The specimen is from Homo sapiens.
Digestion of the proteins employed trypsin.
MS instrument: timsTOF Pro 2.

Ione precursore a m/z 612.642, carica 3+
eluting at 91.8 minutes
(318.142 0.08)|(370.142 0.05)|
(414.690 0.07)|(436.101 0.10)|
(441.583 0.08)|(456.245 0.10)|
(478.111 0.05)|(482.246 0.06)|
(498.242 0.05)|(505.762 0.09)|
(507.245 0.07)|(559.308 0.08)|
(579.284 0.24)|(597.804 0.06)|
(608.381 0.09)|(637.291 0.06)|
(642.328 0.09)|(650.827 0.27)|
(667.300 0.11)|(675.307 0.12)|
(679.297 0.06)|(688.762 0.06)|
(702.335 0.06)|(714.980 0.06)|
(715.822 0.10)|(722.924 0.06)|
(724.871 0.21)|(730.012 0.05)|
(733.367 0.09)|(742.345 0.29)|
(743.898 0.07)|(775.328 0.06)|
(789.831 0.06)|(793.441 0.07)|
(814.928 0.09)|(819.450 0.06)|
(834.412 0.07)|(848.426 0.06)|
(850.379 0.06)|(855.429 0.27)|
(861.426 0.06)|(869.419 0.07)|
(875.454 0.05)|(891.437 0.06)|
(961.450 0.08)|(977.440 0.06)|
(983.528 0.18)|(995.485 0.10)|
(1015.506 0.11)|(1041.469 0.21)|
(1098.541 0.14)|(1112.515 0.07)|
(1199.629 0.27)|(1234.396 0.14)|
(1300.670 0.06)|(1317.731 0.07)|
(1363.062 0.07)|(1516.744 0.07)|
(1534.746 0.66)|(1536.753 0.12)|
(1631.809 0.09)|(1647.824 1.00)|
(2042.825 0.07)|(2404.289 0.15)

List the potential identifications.
1) STLSFTTDKLYAEFGR [0.99]

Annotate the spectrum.
1647.824 y14, 1534.746 y13, 742.345 y6, 650.827 y11^2, 855.429 y7, 579.284 y5, 983.528 y8, 1098.541 y9, 1516.744 y13-18, 482.246 b9-18^2

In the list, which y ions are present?
y5, y6, y7, y8, y9, y11, y13 and y14.

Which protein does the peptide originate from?
Transmembrane protease serine 11E (TMPRSS11E, Q9UL52), residues 55 to 70.